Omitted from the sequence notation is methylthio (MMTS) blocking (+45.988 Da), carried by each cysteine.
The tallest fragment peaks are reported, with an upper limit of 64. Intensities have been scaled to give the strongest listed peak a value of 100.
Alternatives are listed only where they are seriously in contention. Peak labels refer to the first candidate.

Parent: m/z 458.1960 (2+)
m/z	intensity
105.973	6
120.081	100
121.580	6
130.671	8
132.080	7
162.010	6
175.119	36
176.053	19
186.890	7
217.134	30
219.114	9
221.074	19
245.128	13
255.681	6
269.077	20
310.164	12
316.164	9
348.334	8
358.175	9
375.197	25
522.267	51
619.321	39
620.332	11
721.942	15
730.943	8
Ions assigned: 175.119 is y1+; 375.197 is y3+; 522.267 is y4+; 619.321 is y5+; 310.164 is y5++; 358.175 is y3-NH3+; 269.077 is a2+; 217.134 is int(PF-CO); 219.114 is int(FA); 245.128 is int(PF); 316.164 is int(PFA); 120.081 is imm(F)
Candidate: FCPFAER (95%)
Molecular formula: C41H58N10O10S2
Mass error: -0.5 ppm
Intensity explained: 74%
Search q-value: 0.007
Protein match: Glutathione S-transferase omega-1 (GSTO1, P78417)
Location: 31-37
Taxon: Homo sapiens
Order not fixed by the main ion series: F1-C2, A5-E6

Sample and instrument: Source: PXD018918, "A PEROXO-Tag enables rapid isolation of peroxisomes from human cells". Sampled organism(s): Homo sapiens. Sample conditions: strain: HEK293T; material: whole-cell lysate; extract: none (whole-cell digest); pool: Control-PEROXO and HA-PEROXO cells combined, high pH fractionated. Proteins were cut into peptides with trypsin. Instrument of acquisition: Q Exactive HF-X.